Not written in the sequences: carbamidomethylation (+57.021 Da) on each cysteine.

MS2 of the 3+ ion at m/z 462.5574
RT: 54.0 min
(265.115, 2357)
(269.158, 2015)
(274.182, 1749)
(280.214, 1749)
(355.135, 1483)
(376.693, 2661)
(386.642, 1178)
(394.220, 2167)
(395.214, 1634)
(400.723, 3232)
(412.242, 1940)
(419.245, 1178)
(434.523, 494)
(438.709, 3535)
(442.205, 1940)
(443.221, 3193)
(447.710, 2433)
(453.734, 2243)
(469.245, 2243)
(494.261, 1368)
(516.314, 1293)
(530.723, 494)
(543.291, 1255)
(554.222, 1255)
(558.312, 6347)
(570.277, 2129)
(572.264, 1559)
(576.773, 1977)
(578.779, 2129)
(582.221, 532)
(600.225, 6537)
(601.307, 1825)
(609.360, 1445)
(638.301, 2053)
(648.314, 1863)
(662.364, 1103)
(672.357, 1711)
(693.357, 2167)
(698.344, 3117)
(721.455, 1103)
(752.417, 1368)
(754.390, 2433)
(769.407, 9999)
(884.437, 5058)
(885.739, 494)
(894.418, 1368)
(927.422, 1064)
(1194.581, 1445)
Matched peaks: 274.182 -> y2, 558.312 -> y4, 672.357 -> y5, 769.407 -> y6, 884.437 -> y7, 394.220 -> y3-NH3, 376.693 -> y6-NH3++
Putative IDs: {"WSDLDPNFHVR": "confident, 99%"}
Modified residues: none
Molecular formula: C63H88N18O18
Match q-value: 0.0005
Precursor neutral mass: 1384.650 Da
Stretches of unproven order: W1-L4, F8-H9, V10-R11

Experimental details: The material is from Flavobacterium johnsoniae. The enzyme used for digestion was trypsin. These spectra were measured on timsTOF Pro.